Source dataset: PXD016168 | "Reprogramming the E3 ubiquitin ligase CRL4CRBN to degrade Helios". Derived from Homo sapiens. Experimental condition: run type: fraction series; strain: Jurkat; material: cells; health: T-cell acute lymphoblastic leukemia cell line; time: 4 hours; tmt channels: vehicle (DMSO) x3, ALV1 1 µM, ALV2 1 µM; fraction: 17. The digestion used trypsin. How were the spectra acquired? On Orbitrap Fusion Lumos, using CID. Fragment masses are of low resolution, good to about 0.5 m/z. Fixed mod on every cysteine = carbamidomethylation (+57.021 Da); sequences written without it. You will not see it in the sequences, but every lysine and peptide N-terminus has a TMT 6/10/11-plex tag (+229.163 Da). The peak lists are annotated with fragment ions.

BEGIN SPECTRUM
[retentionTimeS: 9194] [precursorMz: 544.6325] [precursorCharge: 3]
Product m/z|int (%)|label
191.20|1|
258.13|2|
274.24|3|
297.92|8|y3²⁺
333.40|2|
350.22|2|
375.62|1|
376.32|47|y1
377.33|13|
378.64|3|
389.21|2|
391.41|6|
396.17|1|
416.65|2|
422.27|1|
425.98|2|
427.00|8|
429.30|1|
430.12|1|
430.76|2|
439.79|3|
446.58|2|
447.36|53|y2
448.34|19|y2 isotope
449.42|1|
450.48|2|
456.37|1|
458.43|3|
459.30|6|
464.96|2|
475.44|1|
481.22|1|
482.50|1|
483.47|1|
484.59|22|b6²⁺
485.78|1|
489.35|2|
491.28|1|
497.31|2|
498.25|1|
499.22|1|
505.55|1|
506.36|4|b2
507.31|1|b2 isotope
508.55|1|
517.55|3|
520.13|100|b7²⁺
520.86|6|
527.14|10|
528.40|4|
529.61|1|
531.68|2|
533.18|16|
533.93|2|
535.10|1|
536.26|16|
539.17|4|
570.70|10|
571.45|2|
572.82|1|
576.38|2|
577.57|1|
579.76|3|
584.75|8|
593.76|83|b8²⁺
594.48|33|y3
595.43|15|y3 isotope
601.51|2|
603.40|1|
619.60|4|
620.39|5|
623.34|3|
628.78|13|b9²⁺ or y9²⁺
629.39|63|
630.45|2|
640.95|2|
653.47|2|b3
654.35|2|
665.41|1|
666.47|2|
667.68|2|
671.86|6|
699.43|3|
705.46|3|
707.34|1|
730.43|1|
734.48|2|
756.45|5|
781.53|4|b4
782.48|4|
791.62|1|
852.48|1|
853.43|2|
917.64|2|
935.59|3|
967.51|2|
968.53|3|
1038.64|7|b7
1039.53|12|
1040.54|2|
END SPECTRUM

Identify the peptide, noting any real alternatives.
FEFQADAFAK (prob. 99%)

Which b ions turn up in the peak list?
b2, b3, b4, b6, b7 and b8.

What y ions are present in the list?
y1, y2 and y3.